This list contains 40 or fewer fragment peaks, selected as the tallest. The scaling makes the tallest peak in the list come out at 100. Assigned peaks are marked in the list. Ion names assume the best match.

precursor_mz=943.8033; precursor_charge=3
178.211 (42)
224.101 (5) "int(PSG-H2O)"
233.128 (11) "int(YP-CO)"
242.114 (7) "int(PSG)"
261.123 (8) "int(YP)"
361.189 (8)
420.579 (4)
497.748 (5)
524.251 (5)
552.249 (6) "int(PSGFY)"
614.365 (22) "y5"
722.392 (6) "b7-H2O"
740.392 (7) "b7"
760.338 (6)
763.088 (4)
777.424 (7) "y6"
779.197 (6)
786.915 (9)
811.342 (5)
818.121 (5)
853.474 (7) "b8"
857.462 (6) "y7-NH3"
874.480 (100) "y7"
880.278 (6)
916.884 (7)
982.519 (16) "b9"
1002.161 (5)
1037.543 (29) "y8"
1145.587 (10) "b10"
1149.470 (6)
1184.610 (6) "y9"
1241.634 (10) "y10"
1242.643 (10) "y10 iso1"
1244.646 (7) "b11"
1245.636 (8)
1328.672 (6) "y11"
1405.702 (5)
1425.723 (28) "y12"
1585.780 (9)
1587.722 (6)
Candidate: LLQEGQALEYVC(cam)PSGFYPYPVQTR(me), probability 0.85; or another sequence or form, probability 0.15
Modifications: carbamidomethylation on C12 and methylation on R24
Molecular formula: C130H193N31O38S
Monoisotopic mass: 2828.3844 Da
Explained intensity: 68%
Bond coverage: 13 of 23
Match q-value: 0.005

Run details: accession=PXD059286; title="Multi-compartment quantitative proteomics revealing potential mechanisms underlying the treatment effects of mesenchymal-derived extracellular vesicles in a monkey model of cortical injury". The sample was obtained from Macaca mulatta. Sample conditions: material: depleted plasma; health: cortical injury of primary motor cortex; time: 14 days after injury (before second infusion). The protein sample was treated with trypsin for digestion. Acquisition details: instrument Orbitrap Fusion Lumos, fragmentation HCD.